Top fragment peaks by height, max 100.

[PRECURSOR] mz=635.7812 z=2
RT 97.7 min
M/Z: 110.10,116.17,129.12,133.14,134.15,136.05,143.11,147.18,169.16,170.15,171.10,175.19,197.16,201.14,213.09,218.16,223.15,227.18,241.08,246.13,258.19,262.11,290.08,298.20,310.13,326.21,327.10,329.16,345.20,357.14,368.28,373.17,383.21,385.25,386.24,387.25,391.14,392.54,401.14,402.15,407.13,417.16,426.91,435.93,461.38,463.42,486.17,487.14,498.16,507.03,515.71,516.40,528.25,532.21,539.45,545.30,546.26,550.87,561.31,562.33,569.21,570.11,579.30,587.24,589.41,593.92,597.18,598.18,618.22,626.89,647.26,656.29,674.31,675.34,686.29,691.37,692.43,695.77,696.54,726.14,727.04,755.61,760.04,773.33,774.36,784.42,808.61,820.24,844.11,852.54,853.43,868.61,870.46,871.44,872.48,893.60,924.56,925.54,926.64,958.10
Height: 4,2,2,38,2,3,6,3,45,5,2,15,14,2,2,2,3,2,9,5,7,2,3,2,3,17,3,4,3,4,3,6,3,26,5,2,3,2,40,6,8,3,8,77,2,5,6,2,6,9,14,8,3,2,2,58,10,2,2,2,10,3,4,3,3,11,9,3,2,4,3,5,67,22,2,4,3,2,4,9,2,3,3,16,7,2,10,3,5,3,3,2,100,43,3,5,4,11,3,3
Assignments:
* 175.19 = y1 +R
* 385.25 = y3 +PL
* 545.30 = y4 +C(+57.02)
* 674.31 = y5 +E
* 773.33 = y6 +V
* 870.46 = y7 +P
* 435.93 = y7^2
* 515.71 = y8^2 +C(+57.02)
* 241.08 = b2 +(-17.03)-QE
* 401.14 = b3 +C(+57.02)
* 498.16 = b4 +P
* 597.18 = b5 +V
* 726.14 = b6 +E
* 528.25 = y4-NH3
* 656.29 = y5-H2O
* 426.91 = y7-H2O^2
* 223.15 = b2-H2O
* 579.30 = b5-H2O
* 213.09 = a2
* 373.17 = a3
* 569.21 = a5
* 386.24 = y3 M+1
* 402.15 = b3 M+1
* 546.26 = y4 M+1
* 598.18 = b5 M+1
* 675.34 = y5 M+1
* 727.04 = b6 M+1
* 774.36 = y6 M+1
* 871.44 = y7 M+1
Match: (-17.03)-QEC(+57.02)PVEC(+57.02)PLR
Estimated probability: 99%
Mods: cyclisation to pyroglutamate on the N-terminus, carbamidomethylation on C3 and carbamidomethylation on C7
Monoisotopic mass: 1269.5482 Da
Mass error: -0.3 ppm
Matched intensity: 62%
Backbone bonds with an ion: 7 of 9
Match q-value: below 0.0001
Measured neutral mass: 1269.548 Da
Order not fixed by the main ion series: Q1-E2, P8-L9

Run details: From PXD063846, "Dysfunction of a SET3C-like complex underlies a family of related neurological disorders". Sample origin: Mus musculus. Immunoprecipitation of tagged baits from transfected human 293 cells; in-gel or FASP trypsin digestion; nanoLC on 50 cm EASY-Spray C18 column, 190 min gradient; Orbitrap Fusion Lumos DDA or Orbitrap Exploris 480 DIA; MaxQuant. Proteolysis was carried out with trypsin. Fragmentation method: HCD. Low-resolution MS/MS; allow 0.5 m/z on fragment masses.